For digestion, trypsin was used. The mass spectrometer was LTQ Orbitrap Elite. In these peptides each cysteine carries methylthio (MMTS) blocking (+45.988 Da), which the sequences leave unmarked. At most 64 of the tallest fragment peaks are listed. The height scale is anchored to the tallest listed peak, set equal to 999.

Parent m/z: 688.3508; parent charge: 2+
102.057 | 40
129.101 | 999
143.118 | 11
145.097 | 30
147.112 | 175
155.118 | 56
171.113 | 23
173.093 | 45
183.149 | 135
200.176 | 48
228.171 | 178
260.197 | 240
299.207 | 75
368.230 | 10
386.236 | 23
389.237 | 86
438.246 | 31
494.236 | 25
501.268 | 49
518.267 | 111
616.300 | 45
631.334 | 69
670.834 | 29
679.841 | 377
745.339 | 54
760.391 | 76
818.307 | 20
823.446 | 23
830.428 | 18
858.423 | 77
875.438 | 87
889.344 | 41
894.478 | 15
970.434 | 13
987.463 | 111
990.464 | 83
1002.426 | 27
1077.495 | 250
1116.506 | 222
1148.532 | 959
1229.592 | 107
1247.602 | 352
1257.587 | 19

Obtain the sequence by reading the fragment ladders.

The precursor, m/z 688.3508 with charge state 2+, has neutral mass 1374.687 Da.

y ladder from the C-terminus, baseline water + proton = 19.018:
y1 147.112: +128.094 = K
y2 260.197: +113.085 = L/I
y3 389.237: +129.040 = E
y? 875.438: +486.201 = residues left unassigned
y? 990.464: +115.026 = D
y? 1077.495: +87.031 = S
y? 1148.532: +71.037 = A
y? 1247.602: +99.070 = V
How far from the last y ion to MH+? 128.09 = K

The b ladder begins at 1.007 (a proton) and is read from the N-terminus:
b2 228.171: +227.164 = maybe K + V; order not shown
b3 299.207: +71.036 = A
b4 386.236: +87.029 = S
b5 501.268: +115.032 = D
b6 616.300: +115.032 = D
b7 745.339: +129.039 = E
b8 858.423: +113.084 = L/I
b9 987.463: +129.040 = E
b10 1116.506: +129.043 = E
b11 1229.592: +113.086 = L/I
Remaining mass between the last b ion and MH+ - H2O: 128.09 = K

Assigned peptide KVASDDEIEELK, theoretical mass 1374.688 Da. Caveat: nothing in these steps tells L from I.

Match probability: 0.99
Matched peaks:
  147.11 y1
  260.20 y2
  389.24 y3
  875.44 y7
  990.46 y8
  1077.50 y9
  1148.53 y10
  1247.60 y11
  228.17 b2
  299.21 b3
  386.24 b4
  501.27 b5
  616.30 b6
  745.34 b7
  858.42 b8
  987.46 b9
  494.24 b9++
  1116.51 b10
  1229.59 b11
  129.10 y1-H2O
  368.23 b4-H2O
  970.43 b9-NH3
  200.18 a2
  830.43 a8
  679.84 precursor-NH3++
  143.12 internal VA-CO
  171.11 internal VA